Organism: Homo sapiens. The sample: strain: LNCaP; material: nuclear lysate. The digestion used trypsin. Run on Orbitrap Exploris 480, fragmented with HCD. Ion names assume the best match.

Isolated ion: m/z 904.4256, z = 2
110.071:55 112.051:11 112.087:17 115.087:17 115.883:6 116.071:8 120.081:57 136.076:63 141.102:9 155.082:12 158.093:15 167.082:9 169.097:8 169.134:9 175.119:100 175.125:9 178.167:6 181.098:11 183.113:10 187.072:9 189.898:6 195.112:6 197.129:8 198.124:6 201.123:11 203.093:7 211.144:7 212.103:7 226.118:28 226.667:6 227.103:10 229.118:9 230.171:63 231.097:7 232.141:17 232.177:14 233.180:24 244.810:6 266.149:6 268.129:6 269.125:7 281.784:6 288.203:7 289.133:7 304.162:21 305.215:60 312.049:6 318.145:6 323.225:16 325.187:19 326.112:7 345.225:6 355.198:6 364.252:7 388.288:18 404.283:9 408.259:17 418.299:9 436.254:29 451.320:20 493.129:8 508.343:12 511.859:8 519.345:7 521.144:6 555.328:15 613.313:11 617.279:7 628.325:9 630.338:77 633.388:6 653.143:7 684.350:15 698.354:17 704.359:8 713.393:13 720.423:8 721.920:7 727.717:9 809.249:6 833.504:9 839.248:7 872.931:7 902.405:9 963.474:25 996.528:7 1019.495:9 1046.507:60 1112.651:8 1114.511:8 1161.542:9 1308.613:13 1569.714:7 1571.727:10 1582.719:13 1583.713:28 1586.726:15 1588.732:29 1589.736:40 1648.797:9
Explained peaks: y1 +R at 175.119; y5 at 630.338; y8 +GFE at 963.474; b1 +[TMTpro]-M at 436.254; b3 +FD at 698.354; b5 +M[Oxidation]G at 902.405; y1-NH3 at 158.093; y2-NH3 at 289.133; y5-NH3 at 613.313; y9-CH4SO at 1046.507; y10-CH4SO at 1161.542; a1 at 408.259; a2 at 555.328; internal PQV at 325.187; R-NH3 immonium at 112.087; F immonium at 120.081; cleaved tag at 305.215
ID: [TMTpro]-MFDM[Oxidation]GFEPQVMR, 0.99
Modified residues: a TMTpro tag on the N-terminus and oxidation on M4
Monoisotopic mass: 1806.8428 Da
Share of listed intensity explained: 35%
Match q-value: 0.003
Protein: Probable ATP-dependent RNA helicase DDX46 (DDX46, Q7L014)
Taxon: Homo sapiens
Precursor neutral mass: 1806.837 Da